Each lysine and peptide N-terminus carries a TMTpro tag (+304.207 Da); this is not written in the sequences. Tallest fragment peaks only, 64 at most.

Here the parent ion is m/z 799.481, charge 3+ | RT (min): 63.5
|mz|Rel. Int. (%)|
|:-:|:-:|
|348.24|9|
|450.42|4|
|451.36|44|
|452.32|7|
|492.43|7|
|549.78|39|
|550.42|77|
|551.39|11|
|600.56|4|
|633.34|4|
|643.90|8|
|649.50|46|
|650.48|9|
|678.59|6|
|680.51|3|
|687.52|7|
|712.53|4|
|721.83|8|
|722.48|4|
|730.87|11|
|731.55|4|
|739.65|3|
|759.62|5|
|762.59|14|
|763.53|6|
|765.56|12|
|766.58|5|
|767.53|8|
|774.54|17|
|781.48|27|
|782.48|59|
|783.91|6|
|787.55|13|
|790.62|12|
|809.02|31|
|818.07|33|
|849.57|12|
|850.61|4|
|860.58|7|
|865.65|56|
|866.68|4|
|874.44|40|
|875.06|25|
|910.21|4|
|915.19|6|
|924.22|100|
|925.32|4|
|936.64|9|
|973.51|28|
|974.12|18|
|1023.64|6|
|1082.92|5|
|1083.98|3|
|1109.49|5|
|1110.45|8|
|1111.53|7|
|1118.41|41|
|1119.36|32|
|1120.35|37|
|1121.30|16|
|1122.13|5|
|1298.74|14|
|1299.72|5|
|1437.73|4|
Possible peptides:
#1 KFVDTSSSSSLVVK [secure, 99%]
Molecular formula: C89[13C]21H185N19[15N]6O32
Theoretical neutral mass: 2395.4144 Da
Bonds covered: 11 of 13
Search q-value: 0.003
From protein: Something that sticks like glue, isoform A (snama, Q9XZ21)
Species: Drosophila melanogaster
Measured neutral mass: 2395.421 Da
Residues whose order the peaks leave open: K1-V3
Labelled peaks: 451.36 -> y1, 452.32 -> y1 M+1, 492.43 -> b3(2+), 549.78 -> b4(2+), 550.42 -> y2, 551.39 -> y2 M+1, 600.56 -> b5(2+), 643.90 -> b6(2+), 649.50 -> y3, 650.48 -> y3 M+1, 678.59 -> b7-18(2+), 687.52 -> b7(2+), 730.87 -> b8(2+), 762.59 -> y4, 763.53 -> y4 M+1, 765.56 -> b9-18(2+), 774.54 -> b9(2+), 809.02 -> b10-18(2+), 818.07 -> b10(2+), 849.57 -> y5, 850.61 -> y5 M+1, 865.65 -> b11-18(2+), 874.44 -> b11(2+), 915.19 -> b12-18(2+), 924.22 -> b12(2+), 936.64 -> y6, 973.51 -> b13(2+), 1023.64 -> y7, 1298.74 -> y10, 1299.72 -> y10 M+1

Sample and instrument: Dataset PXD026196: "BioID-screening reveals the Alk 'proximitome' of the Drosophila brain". Derived from Drosophila melanogaster. Sample conditions: material: larval brain; extract: streptavidin pull-down of biotinylated proteins. Digest: trypsin. MS/MS on Orbitrap Fusion Lumos, fragmentation by CID. Fragment tolerance: 0.5 m/z.